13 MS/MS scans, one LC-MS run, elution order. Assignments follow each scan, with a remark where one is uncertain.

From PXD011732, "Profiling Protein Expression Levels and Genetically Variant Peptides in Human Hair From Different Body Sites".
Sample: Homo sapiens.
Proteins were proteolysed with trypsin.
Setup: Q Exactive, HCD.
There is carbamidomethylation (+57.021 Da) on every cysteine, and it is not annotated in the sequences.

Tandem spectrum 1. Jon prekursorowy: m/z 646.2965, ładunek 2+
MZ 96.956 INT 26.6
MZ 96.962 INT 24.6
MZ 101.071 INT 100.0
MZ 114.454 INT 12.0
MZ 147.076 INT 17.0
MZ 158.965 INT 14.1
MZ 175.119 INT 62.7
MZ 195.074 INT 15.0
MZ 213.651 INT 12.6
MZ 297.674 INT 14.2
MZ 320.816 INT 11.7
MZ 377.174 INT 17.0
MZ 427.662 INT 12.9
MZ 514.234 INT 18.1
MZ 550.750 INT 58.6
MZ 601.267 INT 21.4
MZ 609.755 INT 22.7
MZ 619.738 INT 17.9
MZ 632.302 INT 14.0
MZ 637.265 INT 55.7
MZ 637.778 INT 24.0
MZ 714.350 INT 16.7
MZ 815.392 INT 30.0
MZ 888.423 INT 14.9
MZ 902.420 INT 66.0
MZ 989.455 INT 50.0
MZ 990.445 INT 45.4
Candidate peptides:
1. SSQSSTLSHSN[+0.9840]R 98%
Calculated monoisotopic mass: 1290.5800 Da
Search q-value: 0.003
Taxon: Homo sapiens
Neutral mass: 1290.578 Da
Peak identities: Imm-Q at 101.071, y8 at 902.420, y1 at 175.119, y10-NH3 2+ at 550.750, y9 at 989.455, y7 at 815.392, precursor-NH3 2+ at 637.778, y5 at 601.267, y4 at 514.234, a2 at 147.076, y3 at 377.174, y6 at 714.350

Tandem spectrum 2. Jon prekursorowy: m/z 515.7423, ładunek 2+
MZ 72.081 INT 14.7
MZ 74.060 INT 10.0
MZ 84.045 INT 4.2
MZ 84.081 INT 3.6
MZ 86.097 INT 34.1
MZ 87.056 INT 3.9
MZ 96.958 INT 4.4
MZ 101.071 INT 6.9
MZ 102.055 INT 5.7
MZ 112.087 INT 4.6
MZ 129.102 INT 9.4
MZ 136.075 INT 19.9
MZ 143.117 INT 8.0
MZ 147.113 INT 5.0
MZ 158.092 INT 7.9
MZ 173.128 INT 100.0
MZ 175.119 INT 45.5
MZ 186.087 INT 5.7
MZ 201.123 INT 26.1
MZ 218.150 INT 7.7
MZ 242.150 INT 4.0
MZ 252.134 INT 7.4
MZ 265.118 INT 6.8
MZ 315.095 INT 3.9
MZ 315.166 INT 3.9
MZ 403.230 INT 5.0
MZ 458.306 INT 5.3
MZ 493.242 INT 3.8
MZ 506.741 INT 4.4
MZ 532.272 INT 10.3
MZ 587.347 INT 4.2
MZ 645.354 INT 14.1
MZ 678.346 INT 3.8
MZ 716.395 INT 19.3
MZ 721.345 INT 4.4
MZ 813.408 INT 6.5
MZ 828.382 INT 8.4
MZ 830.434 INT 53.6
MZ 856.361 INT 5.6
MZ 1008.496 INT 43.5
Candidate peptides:
1. YEEEVALR and a sodium ion in place of a proton (+21.982 Da), position not fixed by the fragments 90%
Neutral mass: 1029.470 Da
Peak identities: y1 at 175.119, Imm-L/I at 86.097, Imm-Y at 136.075, y6 at 716.395, Imm-V at 72.081, y1-NH3 at 158.092, Imm-E at 102.055, b7 at 856.361, y4 at 458.306, Imm-R-NH3 at 112.087, precursor-H2O 2+ at 506.741, Imm-E-H2O at 84.045, y5 at 587.347, b2 at 315.095

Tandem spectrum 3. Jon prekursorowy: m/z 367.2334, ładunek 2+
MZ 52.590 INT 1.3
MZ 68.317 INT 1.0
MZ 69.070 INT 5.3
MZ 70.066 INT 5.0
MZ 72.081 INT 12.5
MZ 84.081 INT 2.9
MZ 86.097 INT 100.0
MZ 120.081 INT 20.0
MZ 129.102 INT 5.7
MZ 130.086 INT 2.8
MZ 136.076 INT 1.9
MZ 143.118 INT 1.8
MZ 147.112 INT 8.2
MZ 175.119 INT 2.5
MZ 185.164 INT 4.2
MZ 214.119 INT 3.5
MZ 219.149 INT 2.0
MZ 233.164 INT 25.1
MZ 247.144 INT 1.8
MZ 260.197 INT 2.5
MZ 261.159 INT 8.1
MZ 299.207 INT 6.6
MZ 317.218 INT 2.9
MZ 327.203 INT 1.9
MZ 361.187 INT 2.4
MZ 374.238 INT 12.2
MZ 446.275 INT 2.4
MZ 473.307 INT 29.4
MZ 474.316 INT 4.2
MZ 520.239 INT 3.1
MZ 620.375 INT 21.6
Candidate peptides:
1. LFVGGIK 90%
Calculated monoisotopic mass: 732.4534 Da
Neutral mass: 732.452 Da
Peak identities: Imm-L/I at 86.097, y5 at 473.307, a2 at 233.164, y6 at 620.375, Imm-F at 120.081, Imm-V at 72.081, y4 at 374.238, y1 at 147.112, b2 at 261.159, y3-H2O at 299.207, y1-H2O at 129.102, internal VGG at 214.119, y3 at 317.218, Imm-K-NH3 at 84.081, y1-NH3 at 130.086, y2 at 260.197, internal FVGG at 361.187, internal FV-CO at 219.149, internal VGGI at 327.203, internal FV at 247.144

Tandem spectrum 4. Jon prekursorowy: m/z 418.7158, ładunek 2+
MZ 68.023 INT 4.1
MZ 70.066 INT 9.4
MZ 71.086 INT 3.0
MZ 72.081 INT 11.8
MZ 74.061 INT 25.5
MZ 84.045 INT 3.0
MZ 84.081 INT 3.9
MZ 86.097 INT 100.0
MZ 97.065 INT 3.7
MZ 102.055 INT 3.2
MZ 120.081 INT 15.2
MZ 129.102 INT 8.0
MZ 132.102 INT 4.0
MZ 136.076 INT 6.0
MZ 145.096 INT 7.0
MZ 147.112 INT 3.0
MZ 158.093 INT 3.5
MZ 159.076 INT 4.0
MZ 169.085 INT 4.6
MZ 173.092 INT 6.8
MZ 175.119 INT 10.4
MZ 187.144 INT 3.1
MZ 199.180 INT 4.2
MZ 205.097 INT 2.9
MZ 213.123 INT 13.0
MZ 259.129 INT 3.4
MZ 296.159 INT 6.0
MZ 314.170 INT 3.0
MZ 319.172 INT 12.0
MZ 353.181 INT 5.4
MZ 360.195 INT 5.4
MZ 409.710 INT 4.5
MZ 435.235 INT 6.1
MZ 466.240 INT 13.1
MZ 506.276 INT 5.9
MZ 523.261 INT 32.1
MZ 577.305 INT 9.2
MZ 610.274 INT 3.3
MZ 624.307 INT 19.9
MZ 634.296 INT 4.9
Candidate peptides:
1. [+42.0106]-GLTGFGSR 85%
Calculated monoisotopic mass: 835.4188 Da
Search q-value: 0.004
Taxon: Homo sapiens
Neutral mass: 835.417 Da
Peak identities: Imm-L/I at 86.097, y5 at 523.261, Imm-T at 74.061, y6 at 624.307, Imm-F at 120.081, y4 at 466.240, b2 at 213.123, y3 at 319.172, y1 at 175.119, b3-H2O at 296.159, b4-H2O at 353.181, y7-H2O 2+ at 360.195, precursor-H2O 2+ at 409.710, internal TG at 159.076, y1-NH3 at 158.093, b3 at 314.170, internal GF at 205.097

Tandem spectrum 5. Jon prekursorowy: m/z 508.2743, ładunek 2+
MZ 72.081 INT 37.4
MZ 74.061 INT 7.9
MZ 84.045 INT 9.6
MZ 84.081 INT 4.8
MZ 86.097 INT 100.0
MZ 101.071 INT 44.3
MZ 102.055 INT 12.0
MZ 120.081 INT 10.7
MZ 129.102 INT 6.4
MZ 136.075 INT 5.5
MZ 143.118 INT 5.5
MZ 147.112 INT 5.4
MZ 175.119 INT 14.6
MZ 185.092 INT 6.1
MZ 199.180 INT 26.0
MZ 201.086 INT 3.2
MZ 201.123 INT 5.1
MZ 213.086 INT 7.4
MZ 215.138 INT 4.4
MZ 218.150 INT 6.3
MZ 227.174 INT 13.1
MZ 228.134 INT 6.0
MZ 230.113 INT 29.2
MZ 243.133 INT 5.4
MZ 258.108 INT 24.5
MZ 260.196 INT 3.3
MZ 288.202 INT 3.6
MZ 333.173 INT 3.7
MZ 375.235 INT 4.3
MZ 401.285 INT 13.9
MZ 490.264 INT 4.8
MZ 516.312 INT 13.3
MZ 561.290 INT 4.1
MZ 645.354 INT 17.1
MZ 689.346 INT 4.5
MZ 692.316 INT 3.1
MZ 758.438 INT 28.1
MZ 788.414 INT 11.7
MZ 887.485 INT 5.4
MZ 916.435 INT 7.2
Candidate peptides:
1. EQIEN[+0.9840]LLR 98%
Calculated monoisotopic mass: 1014.5346 Da
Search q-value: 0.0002
Taxon: Homo sapiens
Neutral mass: 1014.534 Da
Peak identities: Imm-L/I at 86.097, Imm-Q at 101.071, a2 at 230.113, y6 at 758.438, internal LL-CO at 199.180, b2 at 258.108, y5 at 645.354, y1 at 175.119, y3 at 401.285, y4 at 516.312, internal LL at 227.174, a1 at 102.055, Imm-E-H2O at 84.045, internal IE at 243.133, internal IE-CO at 215.138, y2 at 288.202

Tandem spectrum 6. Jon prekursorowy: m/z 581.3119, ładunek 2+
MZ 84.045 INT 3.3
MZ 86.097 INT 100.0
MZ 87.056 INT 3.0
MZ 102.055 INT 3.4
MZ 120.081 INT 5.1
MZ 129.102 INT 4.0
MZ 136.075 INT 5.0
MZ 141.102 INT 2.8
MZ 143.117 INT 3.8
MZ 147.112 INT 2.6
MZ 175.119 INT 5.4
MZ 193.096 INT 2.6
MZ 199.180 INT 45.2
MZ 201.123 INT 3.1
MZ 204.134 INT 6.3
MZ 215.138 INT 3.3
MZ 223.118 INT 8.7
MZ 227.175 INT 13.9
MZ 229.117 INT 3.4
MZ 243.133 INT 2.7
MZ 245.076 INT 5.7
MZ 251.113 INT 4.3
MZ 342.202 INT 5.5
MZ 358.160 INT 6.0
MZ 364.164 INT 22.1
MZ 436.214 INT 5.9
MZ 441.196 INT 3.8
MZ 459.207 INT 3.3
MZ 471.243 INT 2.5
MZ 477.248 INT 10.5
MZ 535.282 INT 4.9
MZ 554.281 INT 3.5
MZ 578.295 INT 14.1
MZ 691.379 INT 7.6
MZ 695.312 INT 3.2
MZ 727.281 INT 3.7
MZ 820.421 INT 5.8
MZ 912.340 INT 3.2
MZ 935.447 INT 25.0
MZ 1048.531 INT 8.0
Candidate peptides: no reliable match
Neutral mass: 1160.609 Da

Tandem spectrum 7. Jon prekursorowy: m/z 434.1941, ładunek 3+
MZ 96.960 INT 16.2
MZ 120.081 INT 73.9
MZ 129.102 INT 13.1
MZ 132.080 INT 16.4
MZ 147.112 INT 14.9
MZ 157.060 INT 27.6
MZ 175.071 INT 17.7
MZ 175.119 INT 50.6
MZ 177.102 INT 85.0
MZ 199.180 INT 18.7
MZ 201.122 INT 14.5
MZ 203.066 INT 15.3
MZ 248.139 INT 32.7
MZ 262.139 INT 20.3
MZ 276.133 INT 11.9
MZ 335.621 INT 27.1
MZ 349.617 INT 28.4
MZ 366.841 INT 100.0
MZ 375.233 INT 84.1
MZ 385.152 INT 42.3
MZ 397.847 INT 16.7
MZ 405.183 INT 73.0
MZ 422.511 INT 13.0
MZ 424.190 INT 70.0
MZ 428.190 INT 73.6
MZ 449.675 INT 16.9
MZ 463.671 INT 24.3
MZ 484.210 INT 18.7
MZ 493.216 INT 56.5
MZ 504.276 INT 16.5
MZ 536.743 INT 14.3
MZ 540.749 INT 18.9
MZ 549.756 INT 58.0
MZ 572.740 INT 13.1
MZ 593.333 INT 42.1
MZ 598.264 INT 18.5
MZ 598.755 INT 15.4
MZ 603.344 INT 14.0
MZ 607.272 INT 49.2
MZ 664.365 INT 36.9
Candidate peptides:
1. SDLESQVESLR plus a calcium ion in place of two protons (+37.947 Da), site not determined 90%
Taxon: Homo sapiens
Neutral mass: 1299.560 Da
Peak identities: y9 3+ at 366.841, y3 at 375.233, precursor-H2O 3+ at 428.190, y10 3+ at 405.183, y9 2+ at 549.756, y8 2+ at 493.216, y1 at 175.119, y10 2+ at 607.272, y9-H2O 2+ at 540.749, y8-H2O 2+ at 484.210, y10-H2O 2+ at 598.264, a2 at 175.071, y4 at 504.276, y10-NH3 2+ at 598.755, b2 at 203.066, y5 at 603.344

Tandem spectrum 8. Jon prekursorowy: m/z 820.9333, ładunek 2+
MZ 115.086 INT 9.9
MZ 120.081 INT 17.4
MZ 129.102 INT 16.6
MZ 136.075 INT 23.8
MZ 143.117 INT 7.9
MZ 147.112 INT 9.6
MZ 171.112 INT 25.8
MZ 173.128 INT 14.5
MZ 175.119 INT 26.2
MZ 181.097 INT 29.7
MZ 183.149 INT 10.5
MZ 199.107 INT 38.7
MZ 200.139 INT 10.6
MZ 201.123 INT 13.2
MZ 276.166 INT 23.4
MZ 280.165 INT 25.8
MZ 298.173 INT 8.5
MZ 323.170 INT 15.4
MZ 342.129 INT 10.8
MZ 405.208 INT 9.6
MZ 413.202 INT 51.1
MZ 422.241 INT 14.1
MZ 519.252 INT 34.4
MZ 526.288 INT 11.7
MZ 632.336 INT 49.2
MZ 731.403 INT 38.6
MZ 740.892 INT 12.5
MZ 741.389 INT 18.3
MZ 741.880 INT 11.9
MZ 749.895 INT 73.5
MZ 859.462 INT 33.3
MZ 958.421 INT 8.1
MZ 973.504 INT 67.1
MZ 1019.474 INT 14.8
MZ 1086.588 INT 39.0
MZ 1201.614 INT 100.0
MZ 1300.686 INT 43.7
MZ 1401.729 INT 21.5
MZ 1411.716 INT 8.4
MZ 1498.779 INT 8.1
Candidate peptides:
1. AAPTVDLNQVLNETR 99%
Calculated monoisotopic mass: 1639.8529 Da
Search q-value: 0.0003
Taxon: Homo sapiens
Neutral mass: 1639.852 Da
Peak identities: y10 at 1201.614, y13 2+ at 749.895, y8 at 973.504, internal PTVD at 413.202, y5 at 632.336, y11 at 1300.686, y9 at 1086.588, internal PT at 199.107, y6 at 731.403, y4 at 519.252, y7 at 859.462, internal PT-H2O at 181.097, y1 at 175.119, internal PT-CO at 171.112, internal PTV-H2O at 280.165, y2 at 276.166, y12 at 1401.729, y13-NH3 2+ at 741.389, b4-H2O at 323.170, internal TV-CO at 173.128, b5-H2O at 422.241, internal TV at 201.123, y13-H2O 2+ at 740.892, internal PTVDL at 526.288, a2 at 115.086, y3 at 405.208, internal PTV at 298.173, y13 at 1498.779

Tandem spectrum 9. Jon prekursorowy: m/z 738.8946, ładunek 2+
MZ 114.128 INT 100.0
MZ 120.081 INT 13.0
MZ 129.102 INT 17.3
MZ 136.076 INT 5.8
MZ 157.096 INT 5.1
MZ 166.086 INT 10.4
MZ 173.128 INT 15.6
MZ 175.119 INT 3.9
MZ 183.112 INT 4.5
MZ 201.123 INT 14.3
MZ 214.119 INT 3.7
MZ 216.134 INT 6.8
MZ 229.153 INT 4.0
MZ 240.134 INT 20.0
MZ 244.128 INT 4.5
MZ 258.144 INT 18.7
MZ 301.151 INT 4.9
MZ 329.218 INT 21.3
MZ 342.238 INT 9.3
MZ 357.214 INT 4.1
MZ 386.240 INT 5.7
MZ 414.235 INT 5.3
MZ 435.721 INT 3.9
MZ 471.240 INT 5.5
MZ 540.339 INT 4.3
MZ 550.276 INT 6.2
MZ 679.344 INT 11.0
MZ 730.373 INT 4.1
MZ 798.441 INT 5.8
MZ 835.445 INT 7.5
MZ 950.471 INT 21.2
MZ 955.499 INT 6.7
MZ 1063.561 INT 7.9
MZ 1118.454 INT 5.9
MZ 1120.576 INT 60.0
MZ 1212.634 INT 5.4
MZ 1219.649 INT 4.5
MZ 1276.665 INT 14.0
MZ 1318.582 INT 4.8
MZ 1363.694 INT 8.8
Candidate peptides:
1. ISGVGIDRPPYGVF 99%
Calculated monoisotopic mass: 1475.7773 Da
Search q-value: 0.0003
Taxon: Homo sapiens
Neutral mass: 1475.775 Da
Peak identities: y10 at 1120.576, a4 at 329.218, y8 at 950.471, b3-H2O at 240.134, b3 at 258.144, internal GV-CO at 129.102, a2 at 173.128, b2 at 201.123, y12 at 1276.665, Imm-F at 120.081, y6 at 679.344, y1 at 166.086, y13 at 1363.694, y9 at 1063.561, y7 at 835.445, Imm-Y at 136.076, b8 at 798.441, a5 at 386.240, b12 at 1212.634, b5 at 414.235, internal GV at 157.096, internal SGVG at 301.151, b2-H2O at 183.112, internal SGV at 244.128, y11 at 1219.649, b4 at 357.214, internal GVG at 214.119

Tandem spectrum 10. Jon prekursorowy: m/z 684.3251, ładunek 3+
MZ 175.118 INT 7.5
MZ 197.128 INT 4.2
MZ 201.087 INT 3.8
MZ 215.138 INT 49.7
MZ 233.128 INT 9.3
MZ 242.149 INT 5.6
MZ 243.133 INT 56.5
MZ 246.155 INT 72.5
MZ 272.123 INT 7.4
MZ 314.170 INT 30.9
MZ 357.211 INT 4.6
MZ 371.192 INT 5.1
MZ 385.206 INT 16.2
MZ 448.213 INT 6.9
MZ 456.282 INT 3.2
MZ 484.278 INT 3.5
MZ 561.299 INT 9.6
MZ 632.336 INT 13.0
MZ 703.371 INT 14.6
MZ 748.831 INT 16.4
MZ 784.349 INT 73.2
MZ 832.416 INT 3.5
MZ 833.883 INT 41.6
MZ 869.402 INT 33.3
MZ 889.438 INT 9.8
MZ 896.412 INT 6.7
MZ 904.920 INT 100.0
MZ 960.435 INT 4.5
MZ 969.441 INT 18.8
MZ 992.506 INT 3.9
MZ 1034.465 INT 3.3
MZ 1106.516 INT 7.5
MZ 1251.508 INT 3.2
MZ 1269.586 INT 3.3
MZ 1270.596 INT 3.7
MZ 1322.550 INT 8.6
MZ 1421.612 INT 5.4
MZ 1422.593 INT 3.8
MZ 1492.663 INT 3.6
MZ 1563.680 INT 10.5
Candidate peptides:
1. LEAAVAEAEQQGEAALSDAR plus a sodium ion in place of a proton (+21.982 Da), site not determined 90%
Taxon: Homo sapiens
Neutral mass: 2049.953 Da
Peak identities: y18 2+ at 904.920, y15 2+ at 784.349, y2 at 246.155, b2 at 243.133, a2 at 215.138, y16 2+ at 833.883, y17 2+ at 869.402, b3 at 314.170, y19 2+ at 969.441, y14 2+ at 748.831, b4 at 385.206, y7 at 703.371, y6 at 632.336, y9 at 889.438, y5 at 561.299, y1 at 175.118, internal EAA at 272.123, y4 at 448.213, y18-NH3 2+ at 896.412, internal AAV at 242.149, internal EAAV at 371.192, a4 at 357.211, y19-H2O 2+ at 960.435, internal EA at 201.087, b5 at 484.278, y8 at 832.416, b10 at 1034.465, a5 at 456.282

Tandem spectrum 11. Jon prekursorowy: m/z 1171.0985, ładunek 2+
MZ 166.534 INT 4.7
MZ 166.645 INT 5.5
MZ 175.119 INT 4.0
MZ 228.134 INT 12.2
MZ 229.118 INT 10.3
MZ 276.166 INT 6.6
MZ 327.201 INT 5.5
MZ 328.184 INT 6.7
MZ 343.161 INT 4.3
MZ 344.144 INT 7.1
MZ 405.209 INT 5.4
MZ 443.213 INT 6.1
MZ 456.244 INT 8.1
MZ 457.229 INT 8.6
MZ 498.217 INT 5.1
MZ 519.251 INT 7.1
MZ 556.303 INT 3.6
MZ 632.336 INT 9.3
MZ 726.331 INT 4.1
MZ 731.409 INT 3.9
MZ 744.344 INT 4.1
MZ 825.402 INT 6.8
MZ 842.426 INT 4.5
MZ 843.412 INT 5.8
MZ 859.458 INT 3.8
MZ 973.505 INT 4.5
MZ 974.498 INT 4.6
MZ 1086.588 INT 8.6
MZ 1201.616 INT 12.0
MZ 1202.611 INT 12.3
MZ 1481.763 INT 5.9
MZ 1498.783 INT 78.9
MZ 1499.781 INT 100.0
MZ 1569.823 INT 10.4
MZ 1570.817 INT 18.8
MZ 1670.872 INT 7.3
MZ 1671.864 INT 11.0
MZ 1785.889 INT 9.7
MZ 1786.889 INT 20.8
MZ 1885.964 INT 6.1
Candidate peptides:
1. LN[+0.9840]VEVDTAPTVDLNQVLNETR 35%
Neutral mass: 2340.182 Da
Peak identities: y13 isotope at 1499.781, y13 at 1498.783, y14 isotope at 1570.817, y10 isotope at 1202.611, internal LN at 228.134, y10 at 1201.616, y15 isotope at 1671.864, y14 at 1569.823, b2 at 229.118, y16 at 1785.889, y5 at 632.336, y9 at 1086.588, b4 at 457.229, internal VLNE at 456.244, y15 at 1670.872, internal N[+0.9840]VE at 344.144, y4 at 519.251, b8-H2O at 825.402, b3 at 328.184, y2 at 276.166, internal N[+0.9840]VEV at 443.213, y13-NH3 at 1481.763, b8 at 843.412, internal VLN at 327.201, y3 at 405.209, y8 at 973.505, internal DLN at 343.161, y1 at 175.119, y6 at 731.409, y7 at 859.458, b5 at 556.303

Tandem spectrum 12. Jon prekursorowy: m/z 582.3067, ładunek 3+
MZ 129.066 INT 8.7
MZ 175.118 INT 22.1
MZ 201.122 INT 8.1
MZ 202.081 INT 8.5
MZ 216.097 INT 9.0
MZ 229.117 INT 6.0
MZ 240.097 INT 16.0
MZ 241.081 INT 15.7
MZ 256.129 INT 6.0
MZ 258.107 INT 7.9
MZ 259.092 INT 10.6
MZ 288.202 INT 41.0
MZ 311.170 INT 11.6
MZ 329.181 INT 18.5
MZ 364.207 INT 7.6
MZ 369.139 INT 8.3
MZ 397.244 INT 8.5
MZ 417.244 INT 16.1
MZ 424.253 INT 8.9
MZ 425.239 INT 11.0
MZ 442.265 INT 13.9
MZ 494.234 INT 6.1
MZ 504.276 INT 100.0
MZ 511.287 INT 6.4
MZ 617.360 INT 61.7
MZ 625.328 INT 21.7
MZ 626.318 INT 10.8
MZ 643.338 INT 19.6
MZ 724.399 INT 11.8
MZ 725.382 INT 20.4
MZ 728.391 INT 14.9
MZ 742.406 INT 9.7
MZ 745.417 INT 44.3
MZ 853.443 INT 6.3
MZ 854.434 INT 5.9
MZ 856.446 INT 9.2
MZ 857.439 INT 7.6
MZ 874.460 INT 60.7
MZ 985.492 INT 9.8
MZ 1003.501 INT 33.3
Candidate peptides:
1. QSLISNVEEQLSEIR 99%
Calculated monoisotopic mass: 1743.9003 Da
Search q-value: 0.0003
Taxon: Homo sapiens
Neutral mass: 1743.898 Da
Peak identities: y4 at 504.276, y5 at 617.360, y7 at 874.460, y6 at 745.417, y2 at 288.202, y8 at 1003.501, y1 at 175.118, b6-H2O at 625.328, b7-NH3 at 725.382, b6 at 643.338, b3 at 329.181, y3 at 417.244, internal EQ-H2O at 240.097, internal EE-H2O at 241.081, y6-NH3 at 728.391, b4 at 442.265, b7-H2O at 724.399, b3-H2O at 311.170, b4-NH3 at 425.239, b6-NH3 at 626.318, internal EE at 259.092, y8-H2O at 985.492, b7 at 742.406, y7-H2O at 856.446, b2 at 216.097, b4-H2O at 424.253, internal SN at 202.081, internal SL at 201.122, internal EQ at 258.107, y6-H2O 2+ at 364.207, y7-NH3 at 857.439, b5-H2O at 511.287, b8-H2O at 853.443, internal VE at 229.117

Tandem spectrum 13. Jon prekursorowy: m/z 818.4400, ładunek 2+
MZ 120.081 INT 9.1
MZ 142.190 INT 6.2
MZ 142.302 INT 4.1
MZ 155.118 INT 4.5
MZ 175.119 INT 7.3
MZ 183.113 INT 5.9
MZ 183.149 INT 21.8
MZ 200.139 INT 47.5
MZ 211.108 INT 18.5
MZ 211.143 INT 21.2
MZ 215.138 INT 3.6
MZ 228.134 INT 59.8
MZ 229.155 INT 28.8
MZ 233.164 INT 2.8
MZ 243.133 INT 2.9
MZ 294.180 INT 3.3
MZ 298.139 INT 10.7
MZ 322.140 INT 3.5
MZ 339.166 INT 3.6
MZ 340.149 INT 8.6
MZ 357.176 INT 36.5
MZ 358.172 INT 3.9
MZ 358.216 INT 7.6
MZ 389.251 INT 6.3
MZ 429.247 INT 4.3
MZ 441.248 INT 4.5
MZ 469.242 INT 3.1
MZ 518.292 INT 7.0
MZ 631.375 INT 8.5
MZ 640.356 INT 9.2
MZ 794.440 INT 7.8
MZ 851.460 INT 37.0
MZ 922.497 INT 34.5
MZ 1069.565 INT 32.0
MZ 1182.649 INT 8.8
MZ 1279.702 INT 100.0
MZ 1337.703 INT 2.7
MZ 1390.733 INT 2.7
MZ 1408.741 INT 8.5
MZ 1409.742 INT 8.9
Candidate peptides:
1. NLEPLFAGYIETLR 99%
Calculated monoisotopic mass: 1634.8668 Da
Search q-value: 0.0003
Taxon: Homo sapiens
Neutral mass: 1634.865 Da
Peak identities: y11 at 1279.702, b2 at 228.134, a2 at 200.139, y7 at 851.460, b3 at 357.176, y8 at 922.497, y9 at 1069.565, internal PL-CO at 183.149, internal PL at 211.143, b2-NH3 at 211.108, y11 2+ at 640.356, Imm-F at 120.081, y12 isotope at 1409.742, y10 at 1182.649, b3-NH3 at 340.149, y12 at 1408.741, y5 at 631.375, y6 at 794.440, y1 at 175.119, y4 at 518.292, y3 at 389.251, internal PLFA at 429.247, b3-H2O at 339.166, internal TL at 215.138, internal LE at 243.133, y12-H2O at 1390.733